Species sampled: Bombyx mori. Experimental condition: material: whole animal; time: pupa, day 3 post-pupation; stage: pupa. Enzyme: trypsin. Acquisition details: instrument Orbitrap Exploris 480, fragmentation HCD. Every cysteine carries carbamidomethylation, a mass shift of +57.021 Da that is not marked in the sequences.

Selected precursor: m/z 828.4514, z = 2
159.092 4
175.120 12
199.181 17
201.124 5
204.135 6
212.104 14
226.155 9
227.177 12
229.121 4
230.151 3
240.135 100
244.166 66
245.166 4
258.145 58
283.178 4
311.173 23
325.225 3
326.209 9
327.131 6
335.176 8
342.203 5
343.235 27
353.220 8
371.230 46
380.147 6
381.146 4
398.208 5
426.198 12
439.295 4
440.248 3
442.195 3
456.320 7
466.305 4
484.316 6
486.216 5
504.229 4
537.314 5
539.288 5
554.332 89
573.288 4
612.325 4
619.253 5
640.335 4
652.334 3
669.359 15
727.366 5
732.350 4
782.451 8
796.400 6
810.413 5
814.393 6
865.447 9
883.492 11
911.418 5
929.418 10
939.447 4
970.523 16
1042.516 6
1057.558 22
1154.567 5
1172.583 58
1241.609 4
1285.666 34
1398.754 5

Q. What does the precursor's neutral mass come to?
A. Result 1654.888 Da; calc: (m/z − 1.00728) × 2.

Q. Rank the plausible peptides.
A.
- GSLLIDSSTIDPNVPK | 0.99

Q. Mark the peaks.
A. 199.18 int. LL-28; 201.12 int. SL; 212.10 int. PN; 226.16 y(2)-18; 227.18 int. LL; 229.12 int. ID; 230.15 a(3); 240.14 b(3)-18; 244.17 y(2); 258.15 b(3); 311.17 int. PNV; 325.23 y(3)-18; 326.21 y(3)-17; 327.13 int. DPN; 342.20 int. LID; 343.24 y(3); 353.22 b(4)-18; 371.23 b(4); 426.20 int. DPNV; 440.25 y(4)-17; 456.32 a(5); 466.31 b(5)-18; 484.32 b(5); 554.33 y(5); 652.33 y(6)-17; 669.36 y(6); 883.49 y(8); 970.52 y(9); 1057.56 y(10); 1154.57 y(11)-18; 1172.58 y(11); 1285.67 y(12); 1398.75 y(13)

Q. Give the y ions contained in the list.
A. y2, y3, y5, y6, y8, y9, y10, y11, y12 and y13.